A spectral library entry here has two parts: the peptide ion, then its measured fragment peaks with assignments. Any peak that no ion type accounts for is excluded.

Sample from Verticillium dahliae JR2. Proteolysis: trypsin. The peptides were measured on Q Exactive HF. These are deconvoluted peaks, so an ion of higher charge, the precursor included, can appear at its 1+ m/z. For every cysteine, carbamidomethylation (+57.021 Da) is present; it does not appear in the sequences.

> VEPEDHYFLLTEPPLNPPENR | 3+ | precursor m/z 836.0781
175.119 17 "y1"; 183.150 18 "int(PL-CO)"; 201.124 59 "a2"; 211.144 17 "int(PL)";
227.103 15 "int(EP)"; 229.118 47 "b2"; 289.162 48 "y2"; 308.197 19 "int(PPL)";
325.189 32 "int(PLN)"; 328.151 14 "int(TEP)"; 422.240 72 "int(PPLN)"; 515.258 32 "y4";
595.283 15 "y5-NH3"; 612.311 286 "y5"; 642.249 29 "int(PEDHY)"; 707.299 21 "b6";
726.354 100 "y6"; 789.325 32 "int(PEDHYF)"; 839.440 37 "y7"; 870.365 54 "b7";
936.491 221 "y8"; 1017.433 74 "b8"; 1033.544 1000 "y9"; 1130.515 121 "b9";
1162.577 22 "y10"; 1243.598 73 "b10"; 1263.629 13 "y11"; 1326.634 57 "b11-H2O";
1473.690 35 "b12"
Posterior probability: 0.99

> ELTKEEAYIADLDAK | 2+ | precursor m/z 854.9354
129.103 786 "y1-H2O"; 130.087 124 "y1-NH3"; 136.076 89 "immonium Y"; 147.113 215 "y1";
200.140 94 "y2-H2O"; 212.140 114 "int(TK-H2O)"; 215.139 318 "a2"; 218.150 656 "y2";
225.124 56 "b2-H2O"; 229.119 63 "int(DL)"; 230.150 488 "int(TK)"; 243.134 206 "b2";
300.155 74 "int(IAD)"; 326.171 127 "b3-H2O"; 333.177 289 "y3"; 344.185 69 "b3";
415.182 109 "int(ADLD)"; 446.261 356 "y4"; 458.224 56 "int(KEEA)"; 472.278 64 "b4";
561.288 264 "y5"; 583.309 261 "b5-H2O"; 601.321 198 "b5"; 632.325 427 "y6";
712.352 72 "b6-H2O"; 730.368 88 "b6"; 745.411 298 "y7"; 783.393 80 "b7-H2O";
801.400 111 "b7"; 908.473 362 "y8"; 964.463 121 "b8"; 979.511 405 "y9";
1077.541 99 "b9"; 1108.554 517 "y10"; 1219.589 111 "y11-H2O"; 1237.595 731 "y11";
1263.614 103 "b11"; 1365.690 492 "y12"; 1448.724 62 "y13-H2O"; 1466.736 490 "y13";
1708.865 1000 "precursor"
Posterior probability: 0.99

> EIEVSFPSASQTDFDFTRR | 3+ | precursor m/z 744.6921
157.097 47 "int(PS-CO)"; 175.119 147 "y1"; 185.092 27 "int(PS)"; 201.123 70 "int(EV-CO)";
211.107 26 "int(EV-H2O)"; 215.139 507 "a2"; 217.133 43 "int(FP-CO)"; 225.124 190 "b2-H2O";
229.119 46 "int(EV)"; 243.134 164 "b2"; 245.128 25 "int(FP)"; 354.166 225 "b3-H2O";
372.177 132 "b3"; 453.233 27 "b4-H2O"; 540.265 41 "b5-H2O"; 579.336 169 "y4";
672.320 24 "y11^2"; 823.419 32 "y6-H2O"; 841.429 161 "y6"; 872.409 43 "y15-H2O^2";
921.941 17 "y16-H2O^2"; 922.427 19 "y16-NH3^2"; 986.465 66 "y17-H2O^2"; 1040.470 18 "y8-NH3";
1326.602 24 "y11-NH3"; 1430.661 57 "y12"; 1509.697 104 "y13-H2O"; 1527.719 1000 "y13";
1674.792 256 "y14"; 1761.820 878 "y15"; 1860.889 373 "y16"; 1989.930 433 "y17"
Posterior probability: 0.99

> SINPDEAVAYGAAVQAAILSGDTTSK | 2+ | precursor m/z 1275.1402
201.123 50 "b2"; 213.087 72 "int(PD)"; 234.145 36 "y2"; 315.167 76 "b3";
327.130 47 "int(NPD)"; 335.193 46 "y3"; 342.130 241 "int(PDE)"; 413.167 385 "int(PDEA)";
436.241 114 "y4"; 456.171 123 "int(NPDE)"; 512.235 225 "int(PDEAV)"; 551.268 47 "y5";
583.271 150 "int(PDEAVA)"; 608.288 171 "y6"; 638.278 62 "b6-H2O"; 656.289 62 "b6";
695.317 663 "y7"; 709.311 278 "b7-H2O"; 727.325 151 "b7"; 808.400 677 "y8";
826.394 123 "b8"; 879.418 141 "b9-H2O"; 897.434 96 "b9"; 921.489 259 "y9";
992.526 258 "y10"; 1042.479 66 "b10-H2O"; 1060.490 92 "b10"; 1063.564 283 "y11";
1170.537 42 "b12-H2O"; 1173.611 40 "y12-H2O"; 1174.597 161 "y12-NH3"; 1191.621 352 "y12";
1290.688 325 "y13"; 1361.726 413 "y14"; 1432.766 230 "y15"; 1471.772 53 "y16-H2O";
1489.784 1000 "y16"; 1634.838 48 "y17-H2O"; 1652.849 699 "y17"; 1723.885 910 "y18";
1822.962 137 "y19"; 1893.996 78 "y20"
Posterior probability: 0.99